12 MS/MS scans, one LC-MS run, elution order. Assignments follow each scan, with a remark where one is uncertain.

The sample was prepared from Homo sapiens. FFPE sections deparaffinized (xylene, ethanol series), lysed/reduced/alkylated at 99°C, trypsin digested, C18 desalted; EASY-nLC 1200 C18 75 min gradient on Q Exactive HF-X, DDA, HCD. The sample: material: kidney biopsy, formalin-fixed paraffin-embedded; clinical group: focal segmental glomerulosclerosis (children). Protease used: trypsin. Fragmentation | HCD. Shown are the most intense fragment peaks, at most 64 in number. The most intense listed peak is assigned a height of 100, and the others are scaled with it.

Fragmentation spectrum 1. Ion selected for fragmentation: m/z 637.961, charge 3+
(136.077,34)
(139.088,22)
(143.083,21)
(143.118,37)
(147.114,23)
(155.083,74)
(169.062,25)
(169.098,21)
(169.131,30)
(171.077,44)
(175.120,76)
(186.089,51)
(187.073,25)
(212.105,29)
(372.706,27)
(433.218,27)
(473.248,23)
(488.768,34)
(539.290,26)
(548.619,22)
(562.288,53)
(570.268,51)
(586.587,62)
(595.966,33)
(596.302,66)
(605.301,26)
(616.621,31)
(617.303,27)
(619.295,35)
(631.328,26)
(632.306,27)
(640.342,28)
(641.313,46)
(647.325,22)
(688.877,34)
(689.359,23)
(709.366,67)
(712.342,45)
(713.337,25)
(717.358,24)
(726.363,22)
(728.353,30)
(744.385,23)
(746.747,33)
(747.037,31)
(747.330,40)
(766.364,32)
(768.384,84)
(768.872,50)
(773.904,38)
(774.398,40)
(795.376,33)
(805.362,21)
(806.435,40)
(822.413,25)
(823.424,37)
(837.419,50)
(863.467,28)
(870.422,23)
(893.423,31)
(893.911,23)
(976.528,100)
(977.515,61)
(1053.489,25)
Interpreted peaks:
175.12,y1 +R
570.27,y4 +HEE
641.31,y5 +A
712.34,y6 +A
747.33,y12(2+)
562.29,b4
709.37,b5 +F
837.42,b6 +Q
1053.49,b8 +TD
795.38,y7-64
Proposed sequence: K(me)FEE(me)FQTDM(ox)AAHEER [70%]; else K(me)FE(me)EFQTDM(ox)AAHEER [20%]

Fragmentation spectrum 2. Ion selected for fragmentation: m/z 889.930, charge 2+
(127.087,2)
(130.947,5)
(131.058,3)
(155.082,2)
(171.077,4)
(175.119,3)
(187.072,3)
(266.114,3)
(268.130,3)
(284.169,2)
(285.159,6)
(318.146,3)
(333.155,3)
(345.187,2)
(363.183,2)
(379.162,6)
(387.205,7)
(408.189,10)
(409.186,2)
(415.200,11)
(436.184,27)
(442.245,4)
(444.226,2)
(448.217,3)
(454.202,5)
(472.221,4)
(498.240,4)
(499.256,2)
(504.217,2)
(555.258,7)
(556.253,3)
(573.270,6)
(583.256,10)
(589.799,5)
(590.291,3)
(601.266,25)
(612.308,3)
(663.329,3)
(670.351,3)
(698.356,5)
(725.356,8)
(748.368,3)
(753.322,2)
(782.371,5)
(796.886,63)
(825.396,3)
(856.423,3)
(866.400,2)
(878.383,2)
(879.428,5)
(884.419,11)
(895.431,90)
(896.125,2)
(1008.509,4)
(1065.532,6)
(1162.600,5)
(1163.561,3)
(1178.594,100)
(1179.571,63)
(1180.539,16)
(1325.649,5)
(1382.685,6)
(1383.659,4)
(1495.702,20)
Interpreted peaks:
175.12,y1 +R
345.19,y3 +P(ox)G
442.25,y4 +P
499.26,y5 +G
612.31,y6 +P(ox)
725.36,y7 +P(ox)
782.37,y8 +G
895.43,y9 +P(ox)
448.22,y9(2+)
1008.51,y10 +L
1065.53,y11 +G
1178.59,y12 +P(ox)
589.80,y12(2+)
1325.65,y13 +F
663.33,y13(2+)
1382.69,y14 +G
1495.70,y15 +P(ox)
748.37,y15(2+)
796.89,y16(2+) +P
825.40,y17(2+) +G
187.07,b2 +EG
454.20,b5 +PP(ox)G
601.27,b6 +F
884.42,b9 +P(ox)GL
878.38,y9-17
266.11,b3-18
379.16,b4-18
436.18,b5-18
583.26,b6-18
753.32,b8-18
866.40,b9-18
573.27,a6
856.42,a9
127.09,int GP-28
155.08,int GP
171.08,int P(ox)G
268.13,int GPP(ox)
318.15,int P(ox)GF
415.20,int PP(ox)GF
Proposed sequence: EGPP(ox)GFP(ox)GLP(ox)GP(ox)P(ox)GPP(ox)GR [75%]

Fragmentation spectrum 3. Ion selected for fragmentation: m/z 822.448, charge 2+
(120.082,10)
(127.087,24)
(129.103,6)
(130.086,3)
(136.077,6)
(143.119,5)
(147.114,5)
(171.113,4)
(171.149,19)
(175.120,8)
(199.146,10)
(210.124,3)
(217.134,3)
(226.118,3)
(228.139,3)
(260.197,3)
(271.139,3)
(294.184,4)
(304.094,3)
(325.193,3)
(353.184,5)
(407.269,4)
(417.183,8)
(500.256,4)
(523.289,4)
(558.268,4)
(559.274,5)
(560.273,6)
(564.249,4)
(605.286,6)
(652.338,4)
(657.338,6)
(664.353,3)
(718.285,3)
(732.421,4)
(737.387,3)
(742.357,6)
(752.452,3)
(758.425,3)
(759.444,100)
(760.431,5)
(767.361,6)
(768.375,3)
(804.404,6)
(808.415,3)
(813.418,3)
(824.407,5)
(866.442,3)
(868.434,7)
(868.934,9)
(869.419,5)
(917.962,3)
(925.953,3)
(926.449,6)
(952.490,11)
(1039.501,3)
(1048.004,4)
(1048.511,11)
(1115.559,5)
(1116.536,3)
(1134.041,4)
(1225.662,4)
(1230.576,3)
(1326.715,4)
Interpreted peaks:
147.11,y1 +K
752.45,y6
1225.66,y11
1326.72,y12 +T
737.39,y13(2+) +F
171.11,b2 +VA
129.10,y1-18
130.09,y1-17
143.12,a2
120.08,imm. F
Proposed sequence: VAFTGSTEVGH(cam)LIQK [35%]

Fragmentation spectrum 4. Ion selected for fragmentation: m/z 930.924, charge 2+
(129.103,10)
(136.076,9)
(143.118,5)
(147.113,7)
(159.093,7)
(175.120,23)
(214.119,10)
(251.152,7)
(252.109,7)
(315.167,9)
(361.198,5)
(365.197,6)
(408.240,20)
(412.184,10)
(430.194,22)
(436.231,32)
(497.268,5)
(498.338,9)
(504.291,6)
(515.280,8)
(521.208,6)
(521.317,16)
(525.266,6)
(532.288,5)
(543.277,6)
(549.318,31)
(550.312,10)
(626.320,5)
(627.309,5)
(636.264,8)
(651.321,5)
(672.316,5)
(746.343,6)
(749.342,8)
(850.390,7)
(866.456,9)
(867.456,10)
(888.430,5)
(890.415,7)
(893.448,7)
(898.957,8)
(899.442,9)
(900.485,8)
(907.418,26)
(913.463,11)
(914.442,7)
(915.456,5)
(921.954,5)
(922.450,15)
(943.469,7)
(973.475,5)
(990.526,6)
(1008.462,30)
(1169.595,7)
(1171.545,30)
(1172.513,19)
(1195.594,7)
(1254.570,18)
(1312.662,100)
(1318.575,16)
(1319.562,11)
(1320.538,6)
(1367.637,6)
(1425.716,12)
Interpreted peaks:
175.12,y1 +R
361.20,y2 +W
636.26,y4 +DC(cam)
749.34,y5 +L
850.39,y6 +T
907.42,y7 +G
1008.46,y8 +T
214.12,b2 +K(fo)G
315.17,b3 +T
430.19,b4 +D
543.28,b5 +I
1254.57,y10-64
412.18,b4-18
525.27,b5-18
626.32,b6-64
129.10,a1
136.08,imm. Y
159.09,imm. W
Proposed sequence: K(fo)GTDIM(ox)YTGTLDC(cam)WR [75%]; else (fo)-KGTDIM(ox)YTGTLDC(cam)WR [15%]

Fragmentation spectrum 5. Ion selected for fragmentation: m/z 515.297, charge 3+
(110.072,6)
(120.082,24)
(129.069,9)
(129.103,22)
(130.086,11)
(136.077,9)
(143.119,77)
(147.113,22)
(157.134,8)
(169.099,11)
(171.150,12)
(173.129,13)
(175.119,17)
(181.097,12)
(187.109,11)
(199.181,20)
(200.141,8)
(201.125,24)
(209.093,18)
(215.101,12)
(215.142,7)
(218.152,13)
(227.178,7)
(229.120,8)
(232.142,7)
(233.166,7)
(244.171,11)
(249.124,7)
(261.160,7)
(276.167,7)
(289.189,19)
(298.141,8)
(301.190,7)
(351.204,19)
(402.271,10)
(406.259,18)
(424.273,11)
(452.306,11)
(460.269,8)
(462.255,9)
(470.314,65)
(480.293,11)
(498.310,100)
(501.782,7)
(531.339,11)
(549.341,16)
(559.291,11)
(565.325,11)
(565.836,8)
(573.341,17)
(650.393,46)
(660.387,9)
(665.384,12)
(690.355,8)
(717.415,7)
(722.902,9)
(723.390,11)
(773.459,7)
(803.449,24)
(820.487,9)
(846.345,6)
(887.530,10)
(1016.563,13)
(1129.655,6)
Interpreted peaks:
147.11,y1 +K
660.39,y5
887.53,y7 +NL
1016.56,y8 +E
1129.66,y9 +L
565.33,y9(2+)
665.38,y11(2+) +SL
722.90,y12(2+) +D
215.10,b2 +VD
129.10,y1-18
130.09,y1-17
187.11,a2
Proposed sequence: VDSLLENLEK(me)IEK [25%]; else VDSLLENLE(me)KIEK [10%]; else VDSLLENLEKIE(me)K [10%]

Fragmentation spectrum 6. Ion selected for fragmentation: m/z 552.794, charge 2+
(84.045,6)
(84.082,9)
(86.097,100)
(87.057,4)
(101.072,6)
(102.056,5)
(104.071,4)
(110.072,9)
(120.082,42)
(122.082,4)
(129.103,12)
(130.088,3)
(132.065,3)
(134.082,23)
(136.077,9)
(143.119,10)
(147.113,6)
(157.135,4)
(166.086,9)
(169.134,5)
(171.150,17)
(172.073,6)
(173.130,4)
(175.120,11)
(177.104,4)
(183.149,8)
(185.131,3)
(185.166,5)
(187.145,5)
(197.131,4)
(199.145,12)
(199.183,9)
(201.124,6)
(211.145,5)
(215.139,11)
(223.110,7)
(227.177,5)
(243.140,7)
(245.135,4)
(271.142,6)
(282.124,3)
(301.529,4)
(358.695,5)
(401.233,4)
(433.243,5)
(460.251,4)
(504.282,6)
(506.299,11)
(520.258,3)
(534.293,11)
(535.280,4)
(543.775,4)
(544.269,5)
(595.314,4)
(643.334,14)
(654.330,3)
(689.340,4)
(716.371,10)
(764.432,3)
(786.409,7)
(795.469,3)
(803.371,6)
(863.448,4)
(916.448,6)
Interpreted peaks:
166.09,y1 +F
223.11,y2 +G
433.24,y4 +PL
172.07,b2 +(cam)-GG
271.14,b3 +V
654.33,b7-18
87.06,a1
543.78,precursor-18(2+)
544.27,precursor-17(2+)
86.10,imm. L/I
120.08,imm. F
Proposed sequence: (cam)-GGVVTSNPLGF [45%]

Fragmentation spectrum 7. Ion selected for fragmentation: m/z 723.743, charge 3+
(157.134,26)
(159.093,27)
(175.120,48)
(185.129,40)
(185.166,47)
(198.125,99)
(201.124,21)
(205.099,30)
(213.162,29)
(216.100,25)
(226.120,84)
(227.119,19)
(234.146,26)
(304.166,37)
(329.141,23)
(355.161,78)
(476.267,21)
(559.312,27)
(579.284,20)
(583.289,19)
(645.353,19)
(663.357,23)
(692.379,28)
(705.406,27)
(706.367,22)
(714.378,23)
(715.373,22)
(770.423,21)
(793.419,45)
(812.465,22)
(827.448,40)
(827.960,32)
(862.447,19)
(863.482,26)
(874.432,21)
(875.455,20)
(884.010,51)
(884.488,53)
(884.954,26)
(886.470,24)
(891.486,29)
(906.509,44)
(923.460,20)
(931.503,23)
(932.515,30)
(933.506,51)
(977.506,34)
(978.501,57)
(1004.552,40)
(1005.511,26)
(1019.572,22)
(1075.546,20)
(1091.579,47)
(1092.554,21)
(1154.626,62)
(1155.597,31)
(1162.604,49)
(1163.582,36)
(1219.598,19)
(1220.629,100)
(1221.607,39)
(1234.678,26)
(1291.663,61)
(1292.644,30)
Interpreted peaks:
175.12,y1 +R
812.47,y7
1154.63,y11
705.41,y13(2+) +IK(me)
827.45,y15(2+) +DE
933.51,y17(2+) +VL
205.10,b2 +FG
304.17,b3 +V
Proposed sequence: FGVVLDEIK(me)PSSAPELQAVR [30%]

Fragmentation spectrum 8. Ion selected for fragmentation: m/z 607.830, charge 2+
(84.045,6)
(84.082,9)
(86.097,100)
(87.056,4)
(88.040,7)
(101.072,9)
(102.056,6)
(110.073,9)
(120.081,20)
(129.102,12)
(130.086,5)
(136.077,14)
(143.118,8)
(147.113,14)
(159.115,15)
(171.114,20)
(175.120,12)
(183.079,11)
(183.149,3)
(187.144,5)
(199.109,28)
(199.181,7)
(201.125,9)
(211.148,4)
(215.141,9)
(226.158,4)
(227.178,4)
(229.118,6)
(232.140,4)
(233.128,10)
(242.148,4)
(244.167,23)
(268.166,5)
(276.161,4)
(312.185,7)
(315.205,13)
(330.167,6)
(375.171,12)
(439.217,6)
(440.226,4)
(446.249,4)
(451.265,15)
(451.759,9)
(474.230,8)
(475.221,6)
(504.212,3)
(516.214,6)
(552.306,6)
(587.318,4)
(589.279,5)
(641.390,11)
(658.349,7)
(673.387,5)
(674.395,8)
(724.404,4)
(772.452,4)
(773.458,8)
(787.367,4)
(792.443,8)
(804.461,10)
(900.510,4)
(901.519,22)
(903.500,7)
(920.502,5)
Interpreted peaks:
147.11,y1 +K
244.17,y2 +P
315.21,y3 +A
804.46,y7
901.52,y8 +P
451.27,y8(2+)
199.11,b2 +(fo)-GL
787.37,b7
129.10,y1-18
130.09,y1-17
226.16,y2-18
171.11,a2
201.13,int LD-28
229.12,int LD
375.17,int PYN
587.32,int PYNVL
84.08,imm. K-17
86.10,imm. L/I
87.06,imm. N
88.04,imm. D
136.08,imm. Y
Proposed sequence: (fo)-GLDPYNVLAPK [80%]

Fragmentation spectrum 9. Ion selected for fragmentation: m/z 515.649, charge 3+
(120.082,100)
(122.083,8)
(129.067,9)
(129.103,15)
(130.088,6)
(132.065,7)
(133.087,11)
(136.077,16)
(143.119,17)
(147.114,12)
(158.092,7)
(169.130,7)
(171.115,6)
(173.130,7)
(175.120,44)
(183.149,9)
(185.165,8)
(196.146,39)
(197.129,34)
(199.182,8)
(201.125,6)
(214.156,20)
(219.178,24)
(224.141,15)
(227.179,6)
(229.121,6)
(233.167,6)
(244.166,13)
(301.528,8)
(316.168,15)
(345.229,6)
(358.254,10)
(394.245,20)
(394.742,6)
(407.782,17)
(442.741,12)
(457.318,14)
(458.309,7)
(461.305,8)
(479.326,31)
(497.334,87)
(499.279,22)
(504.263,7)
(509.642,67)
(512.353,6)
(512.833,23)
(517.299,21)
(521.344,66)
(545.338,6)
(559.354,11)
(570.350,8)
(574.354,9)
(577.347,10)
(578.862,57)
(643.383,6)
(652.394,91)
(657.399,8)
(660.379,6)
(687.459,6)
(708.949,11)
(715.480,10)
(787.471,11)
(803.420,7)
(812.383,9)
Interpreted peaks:
175.12,y1 +R
345.23,y3 +GL
458.31,y4 +I
559.35,y5 +T
715.48,y6 +K(me2)
407.78,y7(2+) +V
457.32,y8(2+) +V
521.34,y9(2+) +Q
578.86,y10(2+) +D
652.39,y11(2+) +F
708.95,y12(2+) +L
158.09,y1-17
512.83,y9-17(2+)
570.35,y10-17(2+)
643.38,y11-18(2+)
224.14,b2-18
214.16,a2
509.64,precursor-18(3+)
143.12,int IG-28
171.12,int IG
120.08,imm. F
Proposed sequence: QLFDQVVK(me2)TIGLR [90%]
Matched intensity: 51% | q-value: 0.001

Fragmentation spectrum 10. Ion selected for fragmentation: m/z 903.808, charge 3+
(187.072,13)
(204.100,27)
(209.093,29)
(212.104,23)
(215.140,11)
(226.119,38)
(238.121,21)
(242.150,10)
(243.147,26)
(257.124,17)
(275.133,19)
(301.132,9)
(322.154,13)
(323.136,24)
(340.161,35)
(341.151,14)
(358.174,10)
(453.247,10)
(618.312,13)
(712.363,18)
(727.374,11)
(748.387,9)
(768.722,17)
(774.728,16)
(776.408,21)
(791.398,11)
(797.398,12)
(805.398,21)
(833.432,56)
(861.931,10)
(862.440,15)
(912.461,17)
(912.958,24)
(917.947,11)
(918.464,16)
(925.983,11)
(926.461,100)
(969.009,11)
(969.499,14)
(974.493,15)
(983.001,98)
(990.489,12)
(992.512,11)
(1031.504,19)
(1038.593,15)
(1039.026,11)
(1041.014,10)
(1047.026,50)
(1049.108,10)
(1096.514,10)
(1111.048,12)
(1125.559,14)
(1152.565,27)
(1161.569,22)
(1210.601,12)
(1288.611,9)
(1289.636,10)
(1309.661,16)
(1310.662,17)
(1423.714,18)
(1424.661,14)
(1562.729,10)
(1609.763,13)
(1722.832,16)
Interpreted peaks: none
Proposed sequence: unassigned

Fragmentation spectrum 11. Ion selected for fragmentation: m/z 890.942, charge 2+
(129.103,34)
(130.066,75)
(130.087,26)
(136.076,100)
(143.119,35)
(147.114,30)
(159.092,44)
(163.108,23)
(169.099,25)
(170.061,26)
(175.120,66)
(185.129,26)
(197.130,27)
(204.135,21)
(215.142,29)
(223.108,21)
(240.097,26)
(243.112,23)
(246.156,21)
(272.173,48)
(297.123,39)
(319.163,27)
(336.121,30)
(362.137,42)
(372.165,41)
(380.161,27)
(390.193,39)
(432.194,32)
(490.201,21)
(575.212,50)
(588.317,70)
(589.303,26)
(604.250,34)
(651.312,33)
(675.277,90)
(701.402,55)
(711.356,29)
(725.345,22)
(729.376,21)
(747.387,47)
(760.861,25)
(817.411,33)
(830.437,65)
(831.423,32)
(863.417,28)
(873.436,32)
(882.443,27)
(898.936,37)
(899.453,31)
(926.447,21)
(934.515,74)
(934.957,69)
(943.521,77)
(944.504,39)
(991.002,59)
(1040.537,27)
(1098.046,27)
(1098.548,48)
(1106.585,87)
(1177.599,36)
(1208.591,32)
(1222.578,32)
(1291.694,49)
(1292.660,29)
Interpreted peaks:
175.12,y1 +R
588.32,y6
701.40,y7 +L
830.44,y8 +E
943.52,y9 +L
1106.59,y10 +Y
1177.60,y11 +A
589.30,y11(2+)
1291.69,y12 +N
362.14,b3 +(fo)-DAF
490.20,b4 +Q
604.25,b5 +N
675.28,b6 +A
136.08,imm. Y
Proposed sequence: (fo)-DAFQNAYLELGGLGER [90%]
Matched intensity: 32% | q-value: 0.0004

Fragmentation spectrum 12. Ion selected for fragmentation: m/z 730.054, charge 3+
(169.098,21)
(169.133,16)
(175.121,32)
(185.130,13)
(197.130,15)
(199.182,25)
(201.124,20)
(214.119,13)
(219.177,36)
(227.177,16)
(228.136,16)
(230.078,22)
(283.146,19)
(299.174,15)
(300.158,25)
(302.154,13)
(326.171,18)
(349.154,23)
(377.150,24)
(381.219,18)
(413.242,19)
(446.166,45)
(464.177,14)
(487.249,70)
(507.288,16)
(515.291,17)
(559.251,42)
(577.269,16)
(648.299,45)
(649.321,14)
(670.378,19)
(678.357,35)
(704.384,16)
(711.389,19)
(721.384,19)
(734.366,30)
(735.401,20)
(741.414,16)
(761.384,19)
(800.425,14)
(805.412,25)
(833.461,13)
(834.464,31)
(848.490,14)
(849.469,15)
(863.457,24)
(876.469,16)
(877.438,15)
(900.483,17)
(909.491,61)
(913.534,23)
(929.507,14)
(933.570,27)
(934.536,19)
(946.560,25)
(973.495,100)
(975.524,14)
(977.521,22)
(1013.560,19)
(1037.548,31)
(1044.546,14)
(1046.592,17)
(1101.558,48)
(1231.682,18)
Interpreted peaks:
175.12,y1 +R
734.37,y7
805.41,y8 +A
973.50,y10 +PA
487.25,y10(2+)
1044.55,y11 +A
1101.56,y12 +G
230.08,b2 +(fo)-SN
377.15,b3 +F
464.18,b4 +S
577.27,b5 +L
648.30,b6 +A
761.38,b7 +I
909.49,y10-64
649.32,y14-17(2+)
446.17,b4-18
559.25,b5-18
349.15,a3
228.14,int VGA
Proposed sequence: (fo)-SNFSLAILNVGAPAAGM(ox)NAAVR [90%]
Matched intensity: 43% | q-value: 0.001